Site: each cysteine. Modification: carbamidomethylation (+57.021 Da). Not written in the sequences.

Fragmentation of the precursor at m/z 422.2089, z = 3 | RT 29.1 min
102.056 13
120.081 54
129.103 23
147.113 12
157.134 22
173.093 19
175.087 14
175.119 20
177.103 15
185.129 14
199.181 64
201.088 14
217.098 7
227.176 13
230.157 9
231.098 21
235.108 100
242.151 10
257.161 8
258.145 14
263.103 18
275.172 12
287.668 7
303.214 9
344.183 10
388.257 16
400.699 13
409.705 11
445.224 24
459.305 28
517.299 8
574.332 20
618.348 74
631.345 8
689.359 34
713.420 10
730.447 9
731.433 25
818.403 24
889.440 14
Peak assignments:
m/z 175.119: y1 +R
m/z 303.214: y2 +K
m/z 459.305: y4 +GV
m/z 230.157: y4^2+
m/z 574.332: y5 +N(+0.98)
m/z 287.668: y5^2+
m/z 689.359: y6 +D
m/z 818.403: y7 +E
m/z 409.705: y7^2+
m/z 889.440: y8 +A
m/z 445.224: y8^2+
m/z 263.103: b2 +DF
m/z 400.699: y7-18^2+
m/z 235.108: a2
m/z 157.134: int. LA-28
m/z 173.093: int. AE-28
m/z 185.129: int. LA
m/z 201.088: int. AE
m/z 102.056: immonium E
m/z 120.081: immonium F
Best hit: DFLAEDN(+0.98)GVKR [0.99]
Mods: deamidation on N7
Elemental formula: C54H85N15O20
Calculated mass: 1263.6095 Da
Error: -3.7 ppm
Bond coverage: 8 of 10
Measured neutral mass: 1263.605 Da
Order not fixed by the main ion series: D1-F2, G8-V9

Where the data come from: The sample originates from Fusarium graminearum. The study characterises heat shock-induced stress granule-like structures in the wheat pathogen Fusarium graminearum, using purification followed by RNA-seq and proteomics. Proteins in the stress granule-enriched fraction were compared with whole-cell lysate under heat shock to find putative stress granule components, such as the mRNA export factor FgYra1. Sample details: extract: stress granule-enriched fraction. The proteins had been digested by trypsin. Spectra were acquired on Q Exactive.